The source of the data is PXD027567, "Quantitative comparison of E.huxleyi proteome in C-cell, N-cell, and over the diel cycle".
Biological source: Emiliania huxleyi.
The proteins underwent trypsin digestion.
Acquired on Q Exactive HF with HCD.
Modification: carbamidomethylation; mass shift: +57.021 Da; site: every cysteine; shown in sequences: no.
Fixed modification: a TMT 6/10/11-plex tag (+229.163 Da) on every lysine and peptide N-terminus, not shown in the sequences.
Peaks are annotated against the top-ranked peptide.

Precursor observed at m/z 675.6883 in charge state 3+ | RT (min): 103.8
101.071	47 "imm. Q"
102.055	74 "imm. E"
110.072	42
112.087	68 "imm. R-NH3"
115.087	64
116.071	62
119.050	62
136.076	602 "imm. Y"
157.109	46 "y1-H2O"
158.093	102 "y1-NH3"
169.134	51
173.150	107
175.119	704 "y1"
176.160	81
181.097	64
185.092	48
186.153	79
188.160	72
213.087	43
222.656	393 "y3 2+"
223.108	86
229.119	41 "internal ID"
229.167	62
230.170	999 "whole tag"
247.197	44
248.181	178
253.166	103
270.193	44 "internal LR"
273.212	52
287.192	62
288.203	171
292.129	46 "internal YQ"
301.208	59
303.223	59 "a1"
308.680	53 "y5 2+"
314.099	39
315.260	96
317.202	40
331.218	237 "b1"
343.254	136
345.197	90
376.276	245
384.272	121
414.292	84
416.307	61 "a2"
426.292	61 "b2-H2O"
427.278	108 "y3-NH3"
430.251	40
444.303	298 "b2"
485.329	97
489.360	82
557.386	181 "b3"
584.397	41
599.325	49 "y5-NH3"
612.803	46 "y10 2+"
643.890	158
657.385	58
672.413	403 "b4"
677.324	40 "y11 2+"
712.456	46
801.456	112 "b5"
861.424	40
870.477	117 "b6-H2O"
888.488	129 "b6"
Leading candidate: TIIDESYQTEGDLRR (0.95)
Precursor mass error: +2.6 ppm
Matched intensity: 63%
Bond coverage: 9 of 14
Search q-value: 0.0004
Protein: Small ribosomal subunit protein uS13c (rps13, Q4G349)
Location: 58-72
Observed mass: 2024.043 Da
Residues whose order the peaks leave open: Y7-E10, G11-D12, L13-R14